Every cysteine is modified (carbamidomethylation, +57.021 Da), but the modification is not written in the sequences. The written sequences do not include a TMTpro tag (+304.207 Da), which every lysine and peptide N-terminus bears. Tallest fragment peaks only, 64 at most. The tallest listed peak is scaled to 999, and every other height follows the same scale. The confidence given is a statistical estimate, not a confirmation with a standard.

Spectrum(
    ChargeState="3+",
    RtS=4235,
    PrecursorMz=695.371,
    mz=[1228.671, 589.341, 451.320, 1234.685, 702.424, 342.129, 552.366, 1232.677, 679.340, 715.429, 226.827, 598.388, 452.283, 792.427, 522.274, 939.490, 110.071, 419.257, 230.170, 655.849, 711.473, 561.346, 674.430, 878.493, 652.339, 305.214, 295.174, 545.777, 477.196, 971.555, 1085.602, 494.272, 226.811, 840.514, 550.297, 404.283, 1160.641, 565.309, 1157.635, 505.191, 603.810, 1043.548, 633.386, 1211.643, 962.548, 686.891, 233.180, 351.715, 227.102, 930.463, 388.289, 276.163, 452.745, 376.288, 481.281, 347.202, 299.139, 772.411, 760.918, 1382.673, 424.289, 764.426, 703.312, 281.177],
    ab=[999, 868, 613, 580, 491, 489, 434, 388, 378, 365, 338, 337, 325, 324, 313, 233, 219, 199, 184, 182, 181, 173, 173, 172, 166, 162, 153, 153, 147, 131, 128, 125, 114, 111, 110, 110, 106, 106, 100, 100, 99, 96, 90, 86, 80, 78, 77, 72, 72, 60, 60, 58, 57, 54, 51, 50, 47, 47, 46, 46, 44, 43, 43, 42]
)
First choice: FHIPEDYYYTK
Estimated confidence: high
PTMs: only the fixed ones; Chemical formula: C88[13C]14H144N16[15N]4O26; Monoisotopic mass: 2083.0912 Da; Share of listed intensity explained: 43%; Bonds covered: 8 of 10; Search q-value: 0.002; Species: Bdellovibrio bacteriovorus; Precursor neutral mass: 2083.091 Da; Specificity: one end was not made by the enzyme; Residues whose order the peaks leave open: P4-D6
Peak assignments: 110.07 immonium H, 295.17 b2++, 305.21 tag ion, 342.13 internal-PED, 351.72 b3++, 424.29 a1+, 451.32 y1+, 452.28 b1+, 505.19 internal-PEDY, 522.27 b6++, 552.37 y2+, 561.35 a2+, 589.34 b2+, 603.81 b7++, 674.43 a3+, 702.42 b3+, 715.43 y3+, 878.49 y4+, 1043.55 b6+, 1382.67 y8+

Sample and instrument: Digestion of the proteins employed trypsin. Spectra were acquired on Orbitrap Fusion Lumos.